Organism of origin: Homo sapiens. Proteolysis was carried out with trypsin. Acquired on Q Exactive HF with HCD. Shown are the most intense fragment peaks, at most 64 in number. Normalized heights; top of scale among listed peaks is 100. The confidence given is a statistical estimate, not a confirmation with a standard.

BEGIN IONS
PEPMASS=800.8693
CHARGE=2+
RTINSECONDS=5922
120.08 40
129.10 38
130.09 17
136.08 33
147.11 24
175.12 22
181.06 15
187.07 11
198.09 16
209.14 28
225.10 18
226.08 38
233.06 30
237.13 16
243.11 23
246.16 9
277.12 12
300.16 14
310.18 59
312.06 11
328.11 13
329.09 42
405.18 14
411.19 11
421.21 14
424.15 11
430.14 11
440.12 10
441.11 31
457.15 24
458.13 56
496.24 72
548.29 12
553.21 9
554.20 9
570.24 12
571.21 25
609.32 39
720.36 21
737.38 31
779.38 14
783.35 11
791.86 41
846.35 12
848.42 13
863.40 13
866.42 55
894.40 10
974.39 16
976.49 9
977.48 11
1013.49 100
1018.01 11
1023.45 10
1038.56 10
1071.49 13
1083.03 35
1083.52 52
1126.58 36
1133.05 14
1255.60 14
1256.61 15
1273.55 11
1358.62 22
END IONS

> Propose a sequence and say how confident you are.
QNCELFEQLGEYK [99%]

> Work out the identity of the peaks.
120.08 [immonium F], 129.10 [y1-H2O], 130.09 [y1-NH3], 136.08 [immonium Y], 147.11 [y1], 187.07 [internal GE], 225.10 [b2-H2O], 226.08 [b2-NH3], 233.06 [internal CE], 243.11 [b2], 277.12 [internal FE], 300.16 [internal LGE], 310.18 [y2], 328.11 [b3-H2O], 329.09 [b3-NH3], 405.18 [internal FEQ], 421.21 [y3-H2O], 457.15 [b4-H2O], 458.13 [b4-NH3], 496.24 [y4], 570.24 [b5-H2O], 571.21 [b5-NH3], 609.32 [y5], 720.36 [y6-NH3], 737.38 [y6], 791.86 [p-H2O++], 846.35 [b7-H2O], 848.42 [y7-H2O], 866.42 [y7], 1013.49 [y8], 1126.58 [y9], 1273.55 [b11-H2O], 1358.62 [y11]